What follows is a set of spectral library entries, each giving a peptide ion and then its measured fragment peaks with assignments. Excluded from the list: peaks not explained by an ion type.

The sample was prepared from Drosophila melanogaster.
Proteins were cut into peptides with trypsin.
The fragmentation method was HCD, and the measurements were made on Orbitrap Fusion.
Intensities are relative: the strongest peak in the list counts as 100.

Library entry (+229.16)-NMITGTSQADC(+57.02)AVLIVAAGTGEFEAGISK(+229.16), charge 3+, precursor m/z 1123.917
120.081	29	imm. F
133.043	18	imm. C(cam)
216.097	17	internal GTG
230.170	75	whole tag
376.275	100	y1
463.307	40	y2
475.252	16	b2
576.392	41	y3
588.338	60	b3
633.415	39	y4
689.386	39	b4
704.449	32	y5
847.454	49	b6
1062.550	26	b8
1109.607	19	y8
1248.604	23	b10
1267.670	15	y10
1324.697	20	y11
1325.689	23	y11 M+1
1395.732	15	y12
Estimated probability: 99%